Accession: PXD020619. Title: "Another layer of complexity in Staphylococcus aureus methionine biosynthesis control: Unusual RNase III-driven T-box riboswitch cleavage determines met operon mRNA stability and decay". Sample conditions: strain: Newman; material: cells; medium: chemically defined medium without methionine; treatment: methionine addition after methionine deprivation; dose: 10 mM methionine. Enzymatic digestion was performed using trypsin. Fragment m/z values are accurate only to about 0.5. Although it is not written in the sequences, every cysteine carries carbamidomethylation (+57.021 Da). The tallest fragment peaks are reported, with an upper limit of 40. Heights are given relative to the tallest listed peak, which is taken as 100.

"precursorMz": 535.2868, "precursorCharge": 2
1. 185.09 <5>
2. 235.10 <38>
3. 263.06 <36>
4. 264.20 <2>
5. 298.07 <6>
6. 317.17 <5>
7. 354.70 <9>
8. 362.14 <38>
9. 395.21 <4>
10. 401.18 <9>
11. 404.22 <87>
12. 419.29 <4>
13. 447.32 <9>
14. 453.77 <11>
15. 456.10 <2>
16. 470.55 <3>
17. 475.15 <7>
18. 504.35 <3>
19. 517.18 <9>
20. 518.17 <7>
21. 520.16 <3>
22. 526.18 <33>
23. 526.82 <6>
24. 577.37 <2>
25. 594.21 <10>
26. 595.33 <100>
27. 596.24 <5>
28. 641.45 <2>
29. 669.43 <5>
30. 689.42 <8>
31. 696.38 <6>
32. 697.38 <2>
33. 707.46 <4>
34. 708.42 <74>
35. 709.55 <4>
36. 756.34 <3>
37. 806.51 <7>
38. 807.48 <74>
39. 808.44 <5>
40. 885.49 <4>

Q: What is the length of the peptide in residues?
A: Its length is 9 residues.

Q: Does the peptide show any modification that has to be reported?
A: Yes, this peptide carries a heavy SILAC label on R9.

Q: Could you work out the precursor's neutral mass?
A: 1068.559 Da, the result of (m/z minus 1.00728) times 2.

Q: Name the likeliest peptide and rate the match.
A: YVVIGHSER(+10)
Probability: 0.99

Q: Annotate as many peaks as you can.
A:
185.09,y1
235.10,a2
263.06,b2
354.70,y6++
362.14,b3
401.18,y3
404.22,y7++
447.32,a4
453.77,y8++
475.15,b4
504.35,a5
520.16,y4-H2O
526.18,parent-H2O++
577.37,y5-H2O
595.33,y5
596.24,y5 13C
641.45,a6
669.43,b6
708.42,y6
709.55,y6 13C
756.34,b7
807.48,y7
808.44,y7 13C
885.49,b8

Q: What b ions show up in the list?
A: b2, b3, b4, b6, b7 and b8.